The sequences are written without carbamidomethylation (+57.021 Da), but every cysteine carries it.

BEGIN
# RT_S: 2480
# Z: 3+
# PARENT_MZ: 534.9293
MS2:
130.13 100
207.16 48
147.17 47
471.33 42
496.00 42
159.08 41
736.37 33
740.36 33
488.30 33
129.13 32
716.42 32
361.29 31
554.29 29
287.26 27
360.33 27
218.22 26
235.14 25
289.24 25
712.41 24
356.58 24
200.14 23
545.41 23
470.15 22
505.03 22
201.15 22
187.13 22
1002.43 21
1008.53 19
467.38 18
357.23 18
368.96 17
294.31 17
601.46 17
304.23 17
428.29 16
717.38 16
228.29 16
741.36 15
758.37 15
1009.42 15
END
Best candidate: FRYSWM(ox)DIQAAAK, probability 0.99
Calculated mass: 1601.7660 Da
Error: +0.0 ppm
Protein match: GldK (pkn1_2, A0A1G5KD68)
Protein positions: 210-222
Neutral mass: 1601.766 Da
Stretches of unproven order: F1-R2
Explained peaks: 129.13 (y1-H2O) | 130.13 (y1-NH3) | 147.17 (y1) | 159.08 (Imm-W) | 200.14 (y2-H2O) | 218.22 (y2) | 287.26 (b2-NH3) | 289.24 (y3) | 304.23 (b2) | 360.33 (y4) | 467.38 (b3) | 471.33 (y5-NH3) | 488.30 (y5) | 554.29 (b4) | 601.46 (y6) | 712.41 (a5) | 716.42 (y7) | 717.38 (y7 iso1) | 740.36 (b5) | 741.36 (b5 iso1) | 1002.43 (b7)

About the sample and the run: Source species: Flavobacterium sp. 316. Sample details: strain: DSM2064 (UW101); treatment: phosphate deplete; dose: 50 µM KH2PO4; medium: Minimal A medium with glucose. The peptides come from proteins digested with trypsin. The instrument was Orbitrap Fusion ETD. Fragment tolerance: 0.5 m/z.